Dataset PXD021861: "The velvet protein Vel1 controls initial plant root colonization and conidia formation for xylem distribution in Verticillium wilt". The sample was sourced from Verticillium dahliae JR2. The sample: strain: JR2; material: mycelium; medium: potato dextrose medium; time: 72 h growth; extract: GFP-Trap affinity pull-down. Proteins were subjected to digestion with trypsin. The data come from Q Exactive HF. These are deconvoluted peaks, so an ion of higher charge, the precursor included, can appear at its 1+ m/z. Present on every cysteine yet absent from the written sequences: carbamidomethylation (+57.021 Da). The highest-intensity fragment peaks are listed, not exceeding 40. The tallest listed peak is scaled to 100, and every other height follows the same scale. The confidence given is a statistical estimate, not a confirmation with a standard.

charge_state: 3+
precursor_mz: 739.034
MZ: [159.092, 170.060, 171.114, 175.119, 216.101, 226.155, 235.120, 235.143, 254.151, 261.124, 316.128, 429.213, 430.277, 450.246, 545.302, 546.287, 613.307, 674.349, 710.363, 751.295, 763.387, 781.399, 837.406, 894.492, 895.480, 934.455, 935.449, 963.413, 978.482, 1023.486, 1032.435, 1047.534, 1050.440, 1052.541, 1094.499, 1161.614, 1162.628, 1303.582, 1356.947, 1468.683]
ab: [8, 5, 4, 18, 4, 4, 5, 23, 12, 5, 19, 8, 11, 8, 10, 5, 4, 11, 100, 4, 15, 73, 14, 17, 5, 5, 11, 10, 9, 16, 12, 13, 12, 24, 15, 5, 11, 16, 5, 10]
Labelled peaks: b2 = 171.114; y1 = 175.119; PY internal = 261.124; y3 = 450.246; y4 = 613.307; y5 = 710.363; y6 = 781.399; y7 = 894.492; b10 = 963.413; b11-H2O = 1032.435; b11 = 1050.440; y9 = 1052.541; b14-H2O = 1303.582
Proposed peptides:
#1 LGEPEHDGGASLGTIAPYFQR: 99%
Modifications: none; Cleavages seen: 10 of 20; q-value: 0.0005